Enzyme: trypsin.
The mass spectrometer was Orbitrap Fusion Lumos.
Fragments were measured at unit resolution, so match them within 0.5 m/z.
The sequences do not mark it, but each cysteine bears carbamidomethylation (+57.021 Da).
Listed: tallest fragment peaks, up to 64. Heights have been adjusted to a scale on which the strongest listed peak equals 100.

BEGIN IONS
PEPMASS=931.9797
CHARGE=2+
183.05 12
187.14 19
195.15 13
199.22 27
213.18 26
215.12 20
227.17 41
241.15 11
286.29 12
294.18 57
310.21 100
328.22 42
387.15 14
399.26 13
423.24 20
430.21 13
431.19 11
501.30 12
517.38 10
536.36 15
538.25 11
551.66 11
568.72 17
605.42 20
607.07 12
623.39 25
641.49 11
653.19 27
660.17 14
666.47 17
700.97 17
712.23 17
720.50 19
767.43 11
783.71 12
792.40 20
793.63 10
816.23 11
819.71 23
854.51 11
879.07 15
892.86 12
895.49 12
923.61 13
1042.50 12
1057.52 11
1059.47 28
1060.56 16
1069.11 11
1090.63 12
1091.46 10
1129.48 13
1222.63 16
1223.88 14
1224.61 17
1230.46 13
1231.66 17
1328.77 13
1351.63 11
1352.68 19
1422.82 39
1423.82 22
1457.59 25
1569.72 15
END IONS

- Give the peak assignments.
  199.22 a2, 227.17 b2, 294.18 y2, 310.21 b3-H2O, 328.22 b3, 423.24 b4-H2O, 536.36 y4, 623.39 b6-H2O, 641.49 b6, 1042.50 y8-NH3, 1059.47 y8, 1060.56 y8 13C, 1222.63 y9, 1351.63 y10, 1422.82 y11, 1423.82 y11 13C, 1569.72 b13

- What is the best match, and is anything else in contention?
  {"LLTLAEYHEQEEIFK": "99%"}

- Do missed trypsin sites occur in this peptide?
  None.